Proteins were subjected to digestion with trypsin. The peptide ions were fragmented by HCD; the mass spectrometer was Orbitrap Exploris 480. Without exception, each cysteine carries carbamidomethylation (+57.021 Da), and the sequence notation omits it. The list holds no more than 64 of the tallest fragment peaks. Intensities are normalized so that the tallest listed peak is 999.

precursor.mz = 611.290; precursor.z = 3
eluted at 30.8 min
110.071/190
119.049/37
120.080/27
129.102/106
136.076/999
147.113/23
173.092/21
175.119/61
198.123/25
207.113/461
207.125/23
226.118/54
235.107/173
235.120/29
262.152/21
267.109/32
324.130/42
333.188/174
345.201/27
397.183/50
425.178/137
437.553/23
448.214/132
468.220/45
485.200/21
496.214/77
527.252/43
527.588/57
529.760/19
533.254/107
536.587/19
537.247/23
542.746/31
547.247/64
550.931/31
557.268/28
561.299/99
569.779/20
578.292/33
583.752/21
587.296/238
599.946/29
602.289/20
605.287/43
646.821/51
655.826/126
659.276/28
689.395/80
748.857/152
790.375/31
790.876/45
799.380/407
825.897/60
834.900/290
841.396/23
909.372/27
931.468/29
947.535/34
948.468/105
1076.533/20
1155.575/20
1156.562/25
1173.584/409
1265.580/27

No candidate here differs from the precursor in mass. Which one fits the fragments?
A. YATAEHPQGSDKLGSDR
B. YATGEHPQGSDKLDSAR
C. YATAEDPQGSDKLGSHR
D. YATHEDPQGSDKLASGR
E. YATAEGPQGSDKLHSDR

B, that is, YATGEHPQGSDKLDSAR. Matched b and y ion counts: 5 for A, 16 for B, 5 for C, 5 for D and 5 for E.

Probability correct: 99%
What each peak is: 110.07 -> Imm-H | 136.08 -> Imm-Y | 173.09 -> int AT | 175.12 -> y1 | 198.12 -> int PQ-CO | 207.11 -> a2 | 207.13 -> int HP-CO | 226.12 -> int PQ | 235.11 -> b2 | 235.12 -> int HP | 267.11 -> int EH | 324.13 -> int GEH | 333.19 -> y3 | 345.20 -> y6²⁺ | 425.18 -> int TGEH | 448.21 -> y4 | 485.20 -> int PQGSD | 529.76 -> y10-H2O²⁺ | 533.25 -> y15³⁺ | 561.30 -> y5 | 578.29 -> y11-H2O²⁺ | 587.30 -> y11²⁺ | 605.29 -> p-H2O³⁺ | 646.82 -> y12-H2O²⁺ | 655.83 -> y12²⁺ | 659.28 -> b6 | 689.40 -> y6 | 748.86 -> y14²⁺ | 790.38 -> y15-H2O²⁺ | 790.88 -> y15-H2O²⁺+i | 799.38 -> y15²⁺ | 825.90 -> y16-H2O²⁺ | 834.90 -> y16²⁺ | 948.47 -> y9 | 1076.53 -> y10 | 1155.58 -> y11-H2O | 1156.56 -> y11-NH3 | 1173.58 -> y11